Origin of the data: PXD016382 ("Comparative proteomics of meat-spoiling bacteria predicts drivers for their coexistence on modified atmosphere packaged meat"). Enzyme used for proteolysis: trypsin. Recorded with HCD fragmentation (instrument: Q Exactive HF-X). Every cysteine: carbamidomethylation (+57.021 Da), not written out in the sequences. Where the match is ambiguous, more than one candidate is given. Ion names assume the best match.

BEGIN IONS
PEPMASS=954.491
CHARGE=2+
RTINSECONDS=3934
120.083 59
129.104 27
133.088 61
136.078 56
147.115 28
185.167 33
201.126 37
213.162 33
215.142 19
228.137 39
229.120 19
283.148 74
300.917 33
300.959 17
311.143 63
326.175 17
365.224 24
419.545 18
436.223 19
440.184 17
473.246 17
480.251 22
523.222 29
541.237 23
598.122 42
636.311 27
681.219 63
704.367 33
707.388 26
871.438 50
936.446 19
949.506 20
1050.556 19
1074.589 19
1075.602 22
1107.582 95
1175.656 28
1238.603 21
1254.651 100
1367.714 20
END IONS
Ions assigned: 147.115 is y_1, 365.224 is y_3, 480.251 is y_4, 707.388 is y_6, 949.506 is y_8, 1050.556 is y_9, 1107.582 is y_10, 1254.651 is y_11, 1367.714 is y_12, 311.143 is b_2, 440.184 is b_3, 541.237 is b_4, 129.104 is y_1-H2O, 201.126 is y_2-NH3, 523.222 is b_4-H2O, 636.311 is b_5-H2O, 283.148 is a_2, 215.142 is internal TL, 228.137 is internal LN, 229.120 is internal LD, 120.083 is immonium F, 136.078 is immonium Y
Putative peptide: YFETLFGTELNLDFAK - 99%
Modified residues: none
Elemental formula: C91H130N18O27
Intensity explained: 61%
Backbone bonds with an ion: 11 of 15
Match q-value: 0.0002
From protein: 2-succinyl-5-enolpyruvyl-6-hydroxy-3-cyclohexene-1-carboxylate synthase (menD, A0AAW9JUB2)
Position in protein: 501-516
Stretches of unproven order: Y1-F2, E9-L10, N11-L12, F14-A15